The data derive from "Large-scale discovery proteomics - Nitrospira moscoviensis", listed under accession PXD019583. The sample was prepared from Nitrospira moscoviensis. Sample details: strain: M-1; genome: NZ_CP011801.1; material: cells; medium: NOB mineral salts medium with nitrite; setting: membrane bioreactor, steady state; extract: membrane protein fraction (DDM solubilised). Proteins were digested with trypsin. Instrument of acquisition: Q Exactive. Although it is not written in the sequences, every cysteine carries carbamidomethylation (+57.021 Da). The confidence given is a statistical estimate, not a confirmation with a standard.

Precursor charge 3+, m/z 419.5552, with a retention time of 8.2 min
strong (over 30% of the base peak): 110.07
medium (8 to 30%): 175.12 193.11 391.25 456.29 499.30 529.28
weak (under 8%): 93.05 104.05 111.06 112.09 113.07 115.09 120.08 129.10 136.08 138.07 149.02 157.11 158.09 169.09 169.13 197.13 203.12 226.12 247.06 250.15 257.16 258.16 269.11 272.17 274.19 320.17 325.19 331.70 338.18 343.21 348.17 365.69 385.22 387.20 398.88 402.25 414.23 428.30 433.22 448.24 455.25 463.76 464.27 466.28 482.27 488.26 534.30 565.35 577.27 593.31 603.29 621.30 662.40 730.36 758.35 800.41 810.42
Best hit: RFESTHPQVR (very strong)
Theoretical neutral mass: 1255.6422 Da | Bond coverage: 6 of 9 | Protein match: Putative Molybdate ABC transporter, periplasmic binding protein (NITMOv2_1526, A0A0K2GAG1) | Residues: 65-74 | Taxon: Nitrospira moscoviensis
Matched peaks:
mz,ion
175.12,y(1) +R
274.19,y(2) +V
402.25,y(3) +Q
499.30,y(4) +P
250.15,y(4)++
433.22,b(3) +RFE
621.30,b(5) +ST
157.11,y(1)-H2O
158.09,y(1)-NH3
257.16,y(2)-NH3
385.22,y(3)-NH3
482.27,y(4)-NH3
603.29,b(5)-H2O
593.31,a(5)
226.12,internal PQ
325.19,internal PQV
110.07,imm H
112.09,imm R-NH3
120.08,imm F